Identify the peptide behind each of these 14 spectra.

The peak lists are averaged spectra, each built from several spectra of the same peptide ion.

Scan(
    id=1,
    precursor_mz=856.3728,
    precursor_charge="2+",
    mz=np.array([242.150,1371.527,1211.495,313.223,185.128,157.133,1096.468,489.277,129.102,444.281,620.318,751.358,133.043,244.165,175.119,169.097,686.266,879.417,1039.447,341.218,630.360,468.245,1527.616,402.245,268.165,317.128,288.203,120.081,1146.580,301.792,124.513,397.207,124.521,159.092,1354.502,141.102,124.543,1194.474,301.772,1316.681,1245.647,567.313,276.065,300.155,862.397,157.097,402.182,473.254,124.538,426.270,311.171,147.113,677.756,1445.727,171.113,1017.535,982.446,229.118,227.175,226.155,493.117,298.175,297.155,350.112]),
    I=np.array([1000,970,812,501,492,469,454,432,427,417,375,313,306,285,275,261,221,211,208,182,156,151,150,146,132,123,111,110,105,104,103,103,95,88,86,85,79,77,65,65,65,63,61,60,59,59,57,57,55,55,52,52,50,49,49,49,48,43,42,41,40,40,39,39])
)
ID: ALGVC[Carbamidomethyl]N[Deamidated]GC[Carbamidomethyl]QMMSNLR
Probability: 99%
Molecular formula: C66H114N22O23S4; Share of listed intensity explained: 72%; Cleavages seen: 13 of 14
Assigned peaks: 242.150: b3 | 1371.527: y11 | 1211.495: y10 | 313.223: a4 | 185.128: b2 | 157.133: a2 | 1096.468: y9 | 489.277: y4 | 129.102: GV-CO internal | 620.318: y5 | 751.358: y6 | 133.043: immonium C(cam) | 175.119: y1 | 686.266: y11(2+) | 879.417: y7 | 1039.447: y8 | 341.218: b4 | 1527.616: y13 | 402.245: y3 | 317.128: GVC[Carbamidomethyl] internal | 288.203: y2 | 1354.502: y11-NH3 | 1194.474: y10-NH3 | 276.065: C[Carbamidomethyl]N[Deamidated] internal | 862.397: y7-NH3 | 157.097: GV internal | 677.756: y11-NH3(2+) | 171.113: LG internal | 493.117: C[Carbamidomethyl]N[Deamidated]GC[Carbamidomethyl] internal

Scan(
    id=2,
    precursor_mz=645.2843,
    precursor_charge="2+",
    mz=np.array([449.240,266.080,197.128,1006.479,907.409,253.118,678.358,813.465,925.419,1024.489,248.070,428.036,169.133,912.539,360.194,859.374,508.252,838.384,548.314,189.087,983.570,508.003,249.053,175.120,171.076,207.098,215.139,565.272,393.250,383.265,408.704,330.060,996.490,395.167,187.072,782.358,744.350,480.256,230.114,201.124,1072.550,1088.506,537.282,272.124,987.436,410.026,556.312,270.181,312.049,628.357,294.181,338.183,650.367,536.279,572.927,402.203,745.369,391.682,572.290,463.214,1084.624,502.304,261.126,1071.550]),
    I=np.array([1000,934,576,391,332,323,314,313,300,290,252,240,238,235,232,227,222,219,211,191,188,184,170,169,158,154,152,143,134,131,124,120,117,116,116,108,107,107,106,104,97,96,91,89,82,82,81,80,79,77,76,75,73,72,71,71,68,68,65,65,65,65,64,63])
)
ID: AGEHIGIC[Carbamidomethyl]SVC[Carbamidomethyl]S
Probability: 99%
Molecular formula: C51H84N16O19S2; Share of listed intensity explained: 35%; Cleavages seen: 7 of 11
Assigned peaks: 266.080: y2 | 1006.479: b10-H2O | 907.409: b9-H2O | 678.358: b7 | 925.419: b9 | 1024.489: b10 | 248.070: y2-H2O | 508.252: b5 | 838.384: b8 | 565.272: b6 | 996.490: a10 | 395.167: b4 | 480.256: a5 | 230.114: a3 | 537.282: a6 | 650.367: a7 | 463.214: b9(2+)

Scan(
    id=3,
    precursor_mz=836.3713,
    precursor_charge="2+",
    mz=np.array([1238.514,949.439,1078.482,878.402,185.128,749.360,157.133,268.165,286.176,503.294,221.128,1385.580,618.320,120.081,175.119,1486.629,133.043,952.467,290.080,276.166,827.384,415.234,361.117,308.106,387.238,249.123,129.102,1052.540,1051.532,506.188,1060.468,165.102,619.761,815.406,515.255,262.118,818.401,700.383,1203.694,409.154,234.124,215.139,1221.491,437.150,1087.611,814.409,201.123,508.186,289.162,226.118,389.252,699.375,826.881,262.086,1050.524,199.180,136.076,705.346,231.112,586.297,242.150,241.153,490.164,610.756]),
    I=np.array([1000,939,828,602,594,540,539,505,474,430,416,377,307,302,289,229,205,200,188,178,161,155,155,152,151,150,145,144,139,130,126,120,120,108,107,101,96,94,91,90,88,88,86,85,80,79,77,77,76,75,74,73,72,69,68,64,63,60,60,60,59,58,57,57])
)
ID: ALTFC[Carbamidomethyl]EAEMDN[Deamidated]LTR
Probability: 90%
Molecular formula: C69H110N18O26S2; Share of listed intensity explained: 29%; Cleavages seen: 5 of 13
Assigned peaks: 185.128: b2 | 157.133: a2 | 268.165: b3-H2O | 286.176: b3 | 120.081: immonium F | 175.119: y1 | 133.043: immonium C(cam) | 276.166: y2 | 415.234: b4-H2O | 361.117: C[Carbamidomethyl]EA internal | 409.154: TFC[Carbamidomethyl] internal | 1221.491: y10-H2O | 437.150: FC[Carbamidomethyl]E internal | 508.186: FC[Carbamidomethyl]EA internal | 389.252: y3 | 490.164: C[Carbamidomethyl]EAE internal

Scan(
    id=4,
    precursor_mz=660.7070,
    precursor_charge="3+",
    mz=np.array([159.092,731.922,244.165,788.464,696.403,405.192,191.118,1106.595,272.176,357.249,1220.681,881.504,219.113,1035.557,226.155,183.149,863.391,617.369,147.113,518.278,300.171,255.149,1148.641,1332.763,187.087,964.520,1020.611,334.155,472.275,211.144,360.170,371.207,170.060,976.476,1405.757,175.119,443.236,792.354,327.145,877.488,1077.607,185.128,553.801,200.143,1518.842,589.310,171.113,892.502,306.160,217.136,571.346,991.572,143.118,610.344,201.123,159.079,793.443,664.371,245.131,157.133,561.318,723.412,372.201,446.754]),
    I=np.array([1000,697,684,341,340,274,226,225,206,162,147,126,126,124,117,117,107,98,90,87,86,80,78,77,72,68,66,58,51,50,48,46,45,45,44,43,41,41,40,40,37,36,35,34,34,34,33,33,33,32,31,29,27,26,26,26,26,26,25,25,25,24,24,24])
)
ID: AFWLAASGRPGPVVVDLPK
Probability: 99%
Molecular formula: C94H146N24O23; Share of listed intensity explained: 75%; Cleavages seen: 11 of 18
Assigned peaks: 159.092: immonium W | 731.922: y15(2+) | 244.165: y2 | 788.464: y16(2+) | 696.403: y14(2+) | 405.192: b3 | 191.118: a2 | 272.176: WL-CO internal | 357.249: y3 | 881.504: y17(2+) | 219.113: b2 | 226.155: y2-H2O | 183.149: LP-CO internal | 617.369: y12(2+) | 147.113: y1 | 518.278: b4 | 300.171: WL internal | 1020.611: y10 | 334.155: FW internal | 472.275: y4 | 211.144: LP internal | 371.207: WLA internal | 185.128: LA internal | 589.310: b5 | 306.160: FW-CO internal | 571.346: y5 | 159.079: AS internal | 157.133: LA-CO internal | 561.318: a5 | 723.412: y15-NH3(2+) | 372.201: ASGR internal

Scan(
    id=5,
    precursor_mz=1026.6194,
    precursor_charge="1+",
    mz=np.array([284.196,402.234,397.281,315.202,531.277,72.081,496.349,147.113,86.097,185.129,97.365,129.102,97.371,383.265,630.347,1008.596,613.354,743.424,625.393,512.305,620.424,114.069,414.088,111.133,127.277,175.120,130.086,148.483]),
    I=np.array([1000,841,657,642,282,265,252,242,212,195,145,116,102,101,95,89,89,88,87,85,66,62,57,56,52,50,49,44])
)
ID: ALVIVESPAK
Probability: 99%
Molecular formula: C47H83N11O14; Share of listed intensity explained: 83%; Cleavages seen: 7 of 9
Assigned peaks: 284.196: b3 | 402.234: y4 | 397.281: b4 | 315.202: y3 | 531.277: y5 | 72.081: immonium V | 496.349: b5 | 147.113: y1 | 86.097: immonium L/I | 185.129: b2 | 129.102: y1-H2O | 630.347: y6 | 743.424: y7 | 625.393: b6

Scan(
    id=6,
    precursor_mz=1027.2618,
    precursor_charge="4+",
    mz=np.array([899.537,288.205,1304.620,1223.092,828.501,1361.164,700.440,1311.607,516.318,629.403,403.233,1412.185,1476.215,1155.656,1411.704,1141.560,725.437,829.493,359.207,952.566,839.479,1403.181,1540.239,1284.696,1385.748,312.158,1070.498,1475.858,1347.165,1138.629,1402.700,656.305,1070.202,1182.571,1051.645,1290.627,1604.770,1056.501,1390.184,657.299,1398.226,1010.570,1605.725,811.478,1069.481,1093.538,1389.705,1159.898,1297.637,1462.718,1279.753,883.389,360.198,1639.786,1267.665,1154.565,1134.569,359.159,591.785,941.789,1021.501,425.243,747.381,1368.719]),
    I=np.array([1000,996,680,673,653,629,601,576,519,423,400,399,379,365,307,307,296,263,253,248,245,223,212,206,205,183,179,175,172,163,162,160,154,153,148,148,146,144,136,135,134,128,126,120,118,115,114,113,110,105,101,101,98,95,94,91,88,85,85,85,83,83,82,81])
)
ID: AGDDAARPEWLEPEFGVRDGLYYLTEQQAQAILDLR
Probability: 99%
Molecular formula: C183H277N49O59; Share of listed intensity explained: 71%; Cleavages seen: 20 of 35
Assigned peaks: 899.537: y8 | 288.205: y2 | 1304.620: b23(2+) | 1223.092: b22(2+) | 828.501: y7 | 1361.164: b24(2+) | 700.440: y6 | 1311.607: b12 | 516.318: y4 | 629.403: y5 | 403.233: y3 | 1476.215: b26(2+) | 1155.656: y10 | 1141.560: b21(2+) | 829.493: y7 iso1 | 1403.181: b25-NH3(2+) | 1540.239: b27(2+) | 1284.696: y11 | 1385.748: y12 | 1138.629: y10-NH3 | 656.305: b12(2+) | 1182.571: b11 | 1056.501: b19(2+) | 657.299: b7 | 1398.226: y24(2+) | 1010.570: y9-NH3 | 811.478: y7-NH3 | 1069.481: b10 | 1159.898: b31(3+) | 883.389: b9 | 1639.786: b29(2+) | 1267.665: y11-NH3 | 1154.565: a11 | 359.159: TEQ internal | 591.785: b11(2+) | 1368.719: y12-NH3

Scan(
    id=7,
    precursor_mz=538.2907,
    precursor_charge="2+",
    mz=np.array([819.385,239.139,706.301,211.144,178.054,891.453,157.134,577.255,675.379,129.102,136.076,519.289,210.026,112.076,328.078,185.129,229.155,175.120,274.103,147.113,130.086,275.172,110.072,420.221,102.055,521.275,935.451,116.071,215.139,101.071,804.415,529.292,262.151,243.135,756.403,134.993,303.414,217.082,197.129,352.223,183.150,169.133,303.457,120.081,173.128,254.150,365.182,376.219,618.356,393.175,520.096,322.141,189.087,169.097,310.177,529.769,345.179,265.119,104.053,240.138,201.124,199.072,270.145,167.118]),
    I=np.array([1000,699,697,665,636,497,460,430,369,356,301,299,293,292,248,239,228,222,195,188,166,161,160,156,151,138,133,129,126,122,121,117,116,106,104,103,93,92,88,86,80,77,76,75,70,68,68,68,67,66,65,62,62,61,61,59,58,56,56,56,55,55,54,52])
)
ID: ALSEGVVASSR
Probability: 99%
Molecular formula: C44H78N14O17; Share of listed intensity explained: 25%; Cleavages seen: 8 of 10
Assigned peaks: 891.453: y9 | 157.134: a2 | 675.379: y7 | 519.289: y5 | 185.129: b2 | 175.120: y1 | 274.103: SEG internal | 420.221: y4 | 102.055: immonium E | 804.415: y8 | 262.151: y2 | 254.150: b3-H2O | 618.356: y6 | 345.179: VASS internal | 167.118: b2-H2O

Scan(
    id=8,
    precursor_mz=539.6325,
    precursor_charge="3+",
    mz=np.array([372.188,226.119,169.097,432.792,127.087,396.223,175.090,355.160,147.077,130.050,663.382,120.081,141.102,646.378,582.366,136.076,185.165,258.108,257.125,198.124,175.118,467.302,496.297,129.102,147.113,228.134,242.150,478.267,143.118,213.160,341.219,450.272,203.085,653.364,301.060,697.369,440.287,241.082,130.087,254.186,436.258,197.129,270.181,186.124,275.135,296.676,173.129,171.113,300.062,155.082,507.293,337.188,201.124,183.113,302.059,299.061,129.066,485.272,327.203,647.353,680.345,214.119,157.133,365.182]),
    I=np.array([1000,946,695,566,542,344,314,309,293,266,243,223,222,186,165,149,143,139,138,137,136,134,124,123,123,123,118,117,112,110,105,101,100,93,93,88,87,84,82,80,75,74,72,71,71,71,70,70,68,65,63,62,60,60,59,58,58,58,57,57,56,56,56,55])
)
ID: AMPALNVPAVPAIPQQ
Probability: 90%
Molecular formula: C73H121N19O20S; Share of listed intensity explained: 33%; Cleavages seen: 7 of 15
Assigned peaks: 372.188: y3 | 396.223: PALN internal | 175.090: a2 | 355.160: y3-NH3 | 147.077: y1 | 130.050: y1-NH3 | 258.108: y2-NH3 | 257.125: y2-H2O | 203.085: b2 | 653.364: y6 | 697.369: b7 | 436.258: PAVPA internal | 275.135: y2 | 507.293: PAIPQ internal | 129.066: y1-H2O | 485.272: y4 | 327.203: LNV internal | 680.345: b7-NH3

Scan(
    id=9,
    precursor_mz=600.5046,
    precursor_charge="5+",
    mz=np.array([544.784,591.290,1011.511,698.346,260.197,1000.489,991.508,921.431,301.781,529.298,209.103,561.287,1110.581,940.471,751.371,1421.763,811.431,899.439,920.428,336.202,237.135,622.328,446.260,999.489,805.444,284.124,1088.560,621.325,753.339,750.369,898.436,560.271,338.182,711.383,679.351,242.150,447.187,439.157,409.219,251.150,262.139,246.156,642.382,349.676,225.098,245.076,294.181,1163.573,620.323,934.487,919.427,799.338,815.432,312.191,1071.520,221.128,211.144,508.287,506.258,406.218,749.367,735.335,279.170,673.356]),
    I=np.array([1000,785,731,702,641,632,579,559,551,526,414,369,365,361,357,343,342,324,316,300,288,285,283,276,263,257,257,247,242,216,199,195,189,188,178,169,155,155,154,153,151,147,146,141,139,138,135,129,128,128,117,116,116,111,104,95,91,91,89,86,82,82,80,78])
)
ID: AAVVHSGGM[Oxidation]DEVSLHAPTIVAELHDGEIK
Probability: 90%
Molecular formula: C129H208N36O44S; Share of listed intensity explained: 39%; Cleavages seen: 13 of 28
Assigned peaks: 1011.511: y9 | 698.346: y6 | 260.197: y2 | 561.287: y5 | 1110.581: y10 | 940.471: y8 | 1421.763: y13 | 811.431: y7 | 336.202: VVH internal | 622.328: b7 | 446.260: y4 | 750.369: parent(4+) | 338.182: SLH internal | 711.383: y13(2+) | 679.351: b8 | 242.150: b3 | 439.157: HDGE internal | 409.219: SLHA internal | 349.676: y6(2+) | 294.181: PTI-H2O internal | 815.432: y15(2+) | 312.191: PTI internal | 506.258: y9(2+) | 406.218: y7(2+)

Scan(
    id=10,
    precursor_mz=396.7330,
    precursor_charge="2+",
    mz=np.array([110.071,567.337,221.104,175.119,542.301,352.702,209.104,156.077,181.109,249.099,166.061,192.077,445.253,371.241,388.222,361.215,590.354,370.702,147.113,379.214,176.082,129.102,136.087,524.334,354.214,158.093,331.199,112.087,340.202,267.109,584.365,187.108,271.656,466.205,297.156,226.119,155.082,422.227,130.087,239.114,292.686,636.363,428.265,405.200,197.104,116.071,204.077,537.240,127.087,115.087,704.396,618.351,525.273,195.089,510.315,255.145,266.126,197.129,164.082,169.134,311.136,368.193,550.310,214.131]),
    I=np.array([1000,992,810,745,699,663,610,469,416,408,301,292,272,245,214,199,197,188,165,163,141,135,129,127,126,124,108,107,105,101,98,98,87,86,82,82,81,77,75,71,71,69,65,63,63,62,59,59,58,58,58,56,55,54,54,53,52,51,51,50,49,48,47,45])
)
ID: AHGRPVR
Probability: 98%
Molecular formula: C33H57N15O8; Share of listed intensity explained: 51%; Cleavages seen: 5 of 6
Assigned peaks: 110.071: immonium H | 567.337: y5-NH3 | 175.119: y1 | 352.702: y6-NH3(2+) | 209.104: b2 | 181.109: a2 | 371.241: y3 | 388.222: parent-NH3(2+) | 361.215: y6(2+) | 590.354: a6 | 354.214: y3-NH3 | 158.093: y1-NH3 | 112.087: immonium R-NH3 | 584.365: y5 | 422.227: b4 | 292.686: y5(2+) | 405.200: b4-NH3 | 704.396: y6-NH3 | 618.351: b6 | 195.089: HG internal | 510.315: y4-NH3 | 266.126: b3 | 197.129: PV internal | 169.134: PV-CO internal | 214.131: GR internal

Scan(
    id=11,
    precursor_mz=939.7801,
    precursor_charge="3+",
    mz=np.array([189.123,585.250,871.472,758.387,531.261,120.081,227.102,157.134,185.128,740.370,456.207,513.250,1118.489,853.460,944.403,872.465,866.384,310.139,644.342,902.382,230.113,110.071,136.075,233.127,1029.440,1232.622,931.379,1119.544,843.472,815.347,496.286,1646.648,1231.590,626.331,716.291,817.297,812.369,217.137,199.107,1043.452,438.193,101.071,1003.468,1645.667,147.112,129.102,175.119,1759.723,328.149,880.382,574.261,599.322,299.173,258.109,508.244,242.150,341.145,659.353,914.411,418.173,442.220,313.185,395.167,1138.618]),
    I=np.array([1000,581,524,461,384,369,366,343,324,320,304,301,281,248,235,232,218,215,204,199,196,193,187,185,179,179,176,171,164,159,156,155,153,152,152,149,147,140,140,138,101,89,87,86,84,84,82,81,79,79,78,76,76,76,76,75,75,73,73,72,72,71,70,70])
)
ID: AIAGSMIGGIPETQEMLDFC[Carbamidomethyl]AEHGIVA
Probability: 90%
Molecular formula: C121H193N31O40S3; Share of listed intensity explained: 68%; Cleavages seen: 11 of 26
Assigned peaks: 189.123: y2 | 585.250: PETQE internal | 871.472: b10 | 758.387: b9 | 531.261: b6 | 120.081: immonium F | 227.102: PE internal | 157.134: a2 | 185.128: b2 | 740.370: b9-H2O | 456.207: PETQ internal | 513.250: b6-H2O | 1118.489: y10 | 853.460: b10-H2O | 872.465: b10 iso1 | 310.139: PET-H2O internal | 644.342: b7 | 230.113: TQ internal | 110.071: immonium H | 843.472: a10 | 496.286: y5 | 1231.590: y11 | 626.331: b7-H2O | 716.291: PETQEM internal | 199.107: PE-CO internal | 101.071: immonium Q | 1003.468: y9 | 328.149: PET internal | 258.109: QE internal | 242.150: IAG internal | 313.185: b4 | 395.167: AEHG internal

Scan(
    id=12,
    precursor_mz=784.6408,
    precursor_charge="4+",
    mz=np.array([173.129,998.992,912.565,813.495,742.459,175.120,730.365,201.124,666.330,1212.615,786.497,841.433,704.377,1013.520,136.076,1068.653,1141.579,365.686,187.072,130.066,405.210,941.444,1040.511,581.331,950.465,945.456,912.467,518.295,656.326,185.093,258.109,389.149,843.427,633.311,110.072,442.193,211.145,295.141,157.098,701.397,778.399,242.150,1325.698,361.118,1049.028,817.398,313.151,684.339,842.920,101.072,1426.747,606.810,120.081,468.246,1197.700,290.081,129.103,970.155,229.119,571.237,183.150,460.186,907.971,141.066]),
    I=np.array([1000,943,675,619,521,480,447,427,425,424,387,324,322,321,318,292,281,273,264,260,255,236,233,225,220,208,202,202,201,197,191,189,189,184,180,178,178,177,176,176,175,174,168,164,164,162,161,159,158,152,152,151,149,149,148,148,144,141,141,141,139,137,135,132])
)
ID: ADAPLLAC[Carbamidomethyl]EVVPSQEETLAQTAHWITER
Probability: 99%
Molecular formula: C136H215N37O46S; Share of listed intensity explained: 58%; Cleavages seen: 21 of 27
Assigned peaks: 998.992: y17(2+) | 175.120: y1 | 201.124: EV-CO internal | 666.330: y17(3+) | 1212.615: y10 | 841.433: y6 | 704.377: y5 | 1013.520: y8 | 1141.579: y9 | 187.072: b2 | 405.210: y3 | 941.444: b9 | 1040.511: b10 | 581.331: b6 | 950.465: y16(2+) | 912.467: y7 | 518.295: y4 | 185.093: PS internal | 258.109: b3 | 389.149: C[Carbamidomethyl]EV internal | 843.427: y14(2+) iso1 | 110.072: immonium H | 442.193: PSQE internal | 211.145: PL internal | 295.141: PSQ-H2O internal | 157.098: PS-CO internal | 778.399: y13(2+) | 1325.698: y11 | 361.118: AC[Carbamidomethyl]E internal | 313.151: PSQ internal | 684.339: PLLAC[Carbamidomethyl]E internal | 842.920: y14(2+) | 101.072: immonium Q | 1426.747: y12 | 606.810: y10(2+) | 468.246: b5 | 290.081: C[Carbamidomethyl]E internal | 229.119: EV internal | 571.237: PSQEE internal | 183.150: PL-CO internal | 460.186: AC[Carbamidomethyl]EV internal

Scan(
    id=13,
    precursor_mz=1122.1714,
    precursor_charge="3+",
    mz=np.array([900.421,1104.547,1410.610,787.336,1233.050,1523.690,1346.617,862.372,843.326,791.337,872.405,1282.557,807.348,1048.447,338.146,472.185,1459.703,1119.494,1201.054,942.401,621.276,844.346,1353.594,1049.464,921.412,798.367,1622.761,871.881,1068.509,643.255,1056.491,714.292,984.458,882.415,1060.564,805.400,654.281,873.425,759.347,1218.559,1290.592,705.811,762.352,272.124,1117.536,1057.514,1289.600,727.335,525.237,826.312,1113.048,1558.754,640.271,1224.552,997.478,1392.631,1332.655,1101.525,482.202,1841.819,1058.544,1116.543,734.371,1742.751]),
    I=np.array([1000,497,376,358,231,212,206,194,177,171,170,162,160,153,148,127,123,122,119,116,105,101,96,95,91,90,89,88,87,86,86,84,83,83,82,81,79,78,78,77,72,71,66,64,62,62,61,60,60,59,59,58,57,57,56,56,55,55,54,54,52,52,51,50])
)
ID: AHEGSTGFIPAGMDGNAEVIGAYAWAHEM[Oxidation]SSGK
Probability: 99%
Molecular formula: C145H214N40O49S2; Share of listed intensity explained: 70%; Cleavages seen: 19 of 32
Assigned peaks: 900.421: b9 | 1410.610: y13 | 787.336: b8 | 1233.050: y24(2+) | 1523.690: y14 | 1346.617: y13-CH4SO | 862.372: y8 | 791.337: y7 | 1282.557: y11 | 807.348: b17(2+) | 1048.447: y9 | 338.146: b3 | 472.185: PAGMD internal | 1459.703: y14-CH4SO | 1119.494: y10 | 1201.054: y24-CH4SO(2+) | 1353.594: y12 | 1049.464: y9 iso1 | 921.412: b19(2+) | 798.367: y8-CH4SO | 1622.761: y15 | 871.881: b18(2+) | 1068.509: b11 | 984.458: y9-CH4SO | 882.415: b9-H2O | 654.281: y6 | 759.347: a8 | 1218.559: y11-CH4SO | 705.811: y13(2+) | 762.352: y14(2+) | 1289.600: y25(2+) | 727.335: y7-CH4SO | 525.237: y5 | 1558.754: y15-CH4SO | 640.271: b7 | 1224.552: y24-NH3(2+) | 997.478: b10 | 482.202: b5 | 1841.819: b19 | 1742.751: b18

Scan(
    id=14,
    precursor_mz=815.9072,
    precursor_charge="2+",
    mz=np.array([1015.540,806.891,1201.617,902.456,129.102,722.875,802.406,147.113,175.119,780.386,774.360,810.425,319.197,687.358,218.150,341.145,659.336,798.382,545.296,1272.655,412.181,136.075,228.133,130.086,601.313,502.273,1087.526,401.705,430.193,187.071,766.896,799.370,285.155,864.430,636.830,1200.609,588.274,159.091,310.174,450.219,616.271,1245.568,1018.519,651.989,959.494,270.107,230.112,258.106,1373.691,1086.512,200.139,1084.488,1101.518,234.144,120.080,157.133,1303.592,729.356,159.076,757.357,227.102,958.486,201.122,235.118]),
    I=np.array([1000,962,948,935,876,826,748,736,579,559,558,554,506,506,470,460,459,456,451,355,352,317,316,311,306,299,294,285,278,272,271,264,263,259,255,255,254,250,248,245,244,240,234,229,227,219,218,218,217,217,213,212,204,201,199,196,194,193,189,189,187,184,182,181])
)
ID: AN[Deamidated]ATAWLKDNPETAK
Probability: 99%
Molecular formula: C71H111N19O25; Share of listed intensity explained: 61%; Cleavages seen: 13 of 14
Assigned peaks: 1015.540: y9 | 1201.617: y10 | 902.456: y8 | 129.102: y1-H2O | 722.875: y13(2+) | 147.113: y1 | 780.386: y14(2+) | 774.360: y7 | 319.197: y3 | 687.358: y12(2+) | 218.150: y2 | 341.145: b4-H2O | 659.336: y6 | 545.296: y5 | 1272.655: y11 | 412.181: b5-H2O | 130.086: y1-NH3 | 601.313: y10(2+) | 1087.526: b10 iso1 | 430.193: b5 | 187.071: b2 | 636.830: y11(2+) | 588.274: a6 | 159.091: immonium W | 616.271: b6 | 230.112: a3 | 258.106: b3 | 1373.691: y12 | 1086.512: b10 | 200.139: y2-H2O | 729.356: b7 | 159.076: a2 | 227.102: PE internal | 201.122: y2-NH3

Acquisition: Species sampled: Escherichia coli. The spectra were recorded with HCD fragmentation.